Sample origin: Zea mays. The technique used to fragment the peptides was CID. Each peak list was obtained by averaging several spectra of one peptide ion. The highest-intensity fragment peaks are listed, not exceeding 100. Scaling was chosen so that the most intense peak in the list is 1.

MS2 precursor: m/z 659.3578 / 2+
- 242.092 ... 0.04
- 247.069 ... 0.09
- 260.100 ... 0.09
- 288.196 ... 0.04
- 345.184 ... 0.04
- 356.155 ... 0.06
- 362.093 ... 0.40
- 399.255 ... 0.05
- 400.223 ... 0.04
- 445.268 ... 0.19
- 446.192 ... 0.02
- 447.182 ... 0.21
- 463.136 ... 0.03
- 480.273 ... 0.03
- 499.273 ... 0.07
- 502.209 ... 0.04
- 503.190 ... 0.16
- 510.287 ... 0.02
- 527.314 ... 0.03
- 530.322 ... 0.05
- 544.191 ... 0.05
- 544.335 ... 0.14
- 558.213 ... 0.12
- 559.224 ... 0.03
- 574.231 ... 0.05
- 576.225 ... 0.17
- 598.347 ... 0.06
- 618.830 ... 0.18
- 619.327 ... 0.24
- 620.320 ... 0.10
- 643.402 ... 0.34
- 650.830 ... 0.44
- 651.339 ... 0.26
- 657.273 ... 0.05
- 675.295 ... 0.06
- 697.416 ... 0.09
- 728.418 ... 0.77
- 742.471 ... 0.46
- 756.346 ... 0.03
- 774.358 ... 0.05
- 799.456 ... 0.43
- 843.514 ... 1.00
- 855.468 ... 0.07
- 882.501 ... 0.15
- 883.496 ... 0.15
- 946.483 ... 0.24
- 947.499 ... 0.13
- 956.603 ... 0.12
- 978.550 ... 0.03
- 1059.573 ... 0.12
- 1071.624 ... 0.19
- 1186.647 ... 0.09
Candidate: MDDITVVVAQVK
How sure: confident
Runners-up: none
Chemical formula: C57H100N14O19S | Intensity explained: 53% | Bonds covered: 8 of 11
Peak identities: 247.069 = b2, 362.093 = b3, 399.255 = int. TVVV, 445.268 = y4, 527.314 = y5-NH3, 544.335 = y5, 558.213 = b5-H2O, 559.224 = b5-H2O 13C, 576.225 = b5, 643.402 = y6, 650.830 = p-NH3²⁺, 651.339 = p-NH3²⁺ 13C, 657.273 = b6-H2O, 675.295 = b6, 742.471 = y7, 756.346 = b7-H2O, 774.358 = b7, 843.514 = y8, 956.603 = y9, 1071.624 = y10, 1186.647 = y11